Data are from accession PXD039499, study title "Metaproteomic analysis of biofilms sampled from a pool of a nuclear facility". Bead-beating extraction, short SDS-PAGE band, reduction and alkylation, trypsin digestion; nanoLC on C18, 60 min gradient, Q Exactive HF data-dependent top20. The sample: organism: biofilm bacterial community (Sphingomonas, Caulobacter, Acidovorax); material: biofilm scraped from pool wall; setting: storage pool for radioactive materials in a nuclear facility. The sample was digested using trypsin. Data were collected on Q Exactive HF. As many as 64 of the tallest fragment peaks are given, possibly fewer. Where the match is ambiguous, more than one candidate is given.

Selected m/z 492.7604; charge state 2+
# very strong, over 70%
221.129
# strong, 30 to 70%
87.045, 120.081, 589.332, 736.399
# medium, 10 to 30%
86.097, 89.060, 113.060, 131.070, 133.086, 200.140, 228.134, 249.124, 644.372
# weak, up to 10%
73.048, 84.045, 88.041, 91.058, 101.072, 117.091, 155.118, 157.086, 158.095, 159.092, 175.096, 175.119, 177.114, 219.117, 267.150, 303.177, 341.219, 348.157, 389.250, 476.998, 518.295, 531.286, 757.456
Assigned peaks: 175.119 = y(1), 389.250 = y(3), 518.295 = y(4), 589.332 = y(5), 736.399 = y(6), 249.124 = b(2), 158.095 = y(1)-NH3, 221.129 = a(2), 348.157 = internal FAE, 84.045 = imm E-H2O, 86.097 = imm L/I, 120.081 = imm F
Likeliest peptide: TFFAELTR
Confidence: secure
Mods: none
Elemental formula: C46H69N11O13
Theoretical neutral mass: 983.5076 Da
Error: -1.4 ppm
Explained intensity: 54%
Cleavages seen: 5 of 7
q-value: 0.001
Residues the ladder does not order: T1-F2, L6-T7